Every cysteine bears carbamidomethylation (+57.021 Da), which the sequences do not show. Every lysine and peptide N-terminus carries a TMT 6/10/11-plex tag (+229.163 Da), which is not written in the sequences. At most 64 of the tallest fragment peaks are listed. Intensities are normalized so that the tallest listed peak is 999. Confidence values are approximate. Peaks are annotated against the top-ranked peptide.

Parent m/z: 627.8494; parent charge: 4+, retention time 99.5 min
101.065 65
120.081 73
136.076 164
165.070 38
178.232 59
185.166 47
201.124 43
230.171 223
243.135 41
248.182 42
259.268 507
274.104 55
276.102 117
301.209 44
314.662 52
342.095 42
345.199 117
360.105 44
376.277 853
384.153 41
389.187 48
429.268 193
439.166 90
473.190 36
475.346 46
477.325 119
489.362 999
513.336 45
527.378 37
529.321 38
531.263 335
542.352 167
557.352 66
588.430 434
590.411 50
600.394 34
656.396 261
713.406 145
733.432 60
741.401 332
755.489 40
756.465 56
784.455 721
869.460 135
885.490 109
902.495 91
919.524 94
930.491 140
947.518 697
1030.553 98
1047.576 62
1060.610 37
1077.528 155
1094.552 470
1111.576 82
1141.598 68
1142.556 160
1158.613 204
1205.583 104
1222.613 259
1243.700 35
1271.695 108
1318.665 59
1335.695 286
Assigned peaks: {"136.08": "imm. Y", "230.17": "tag ion", "243.14": "int. IE", "276.10": "int. M[+15.9949]Q", "301.21": "b1", "342.10": "int. EN[+0.9840]D-18", "360.11": "int. EN[+0.9840]D", "376.28": "y1", "389.19": "int. M[+15.9949]QL", "429.27": "b2", "439.17": "int. QYM[+15.9949]", "473.19": "int. IEN[+0.9840]D", "489.36": "y2", "542.35": "b3", "588.43": "y3", "656.40": "b4", "756.47": "a5", "784.46": "b5", "919.52": "a6", "930.49": "b6-17", "947.52": "b6", "1030.55": "b7-64", "1060.61": "y7", "1077.53": "b7-17", "1094.55": "b7", "1158.61": "b8-64", "1205.58": "b8-17", "1222.61": "b8", "1271.70": "b9-64", "1318.67": "b9-17", "1335.70": "b9"}
Candidate peptides:
#1 AQLNQYM[+15.9949]QLIEN[+0.9840]DIVLK - probable
Mods: oxidation on M7 and deamidation on N12 | Monoisotopic mass: 2507.3711 Da | Mass error: -1.0 ppm | Cleavages seen: 13 of 16 | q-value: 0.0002 | Source protein: NADH dehydrogenase (ahpF, P42974) | Protein positions: 9-25 | Organism: Bacillus subtilis | Measured neutral mass: 2507.368 Da | Residues whose order the peaks leave open: E11-I14

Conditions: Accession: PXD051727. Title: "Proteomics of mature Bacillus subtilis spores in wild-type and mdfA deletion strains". Organism(s): Bacillus subtilis PY79. Sample conditions: strain: PY79; material: mature spores; extract: high pH reversed-phase peptide fraction; fraction: 3. The proteins underwent trypsin digestion. Run on Orbitrap Fusion.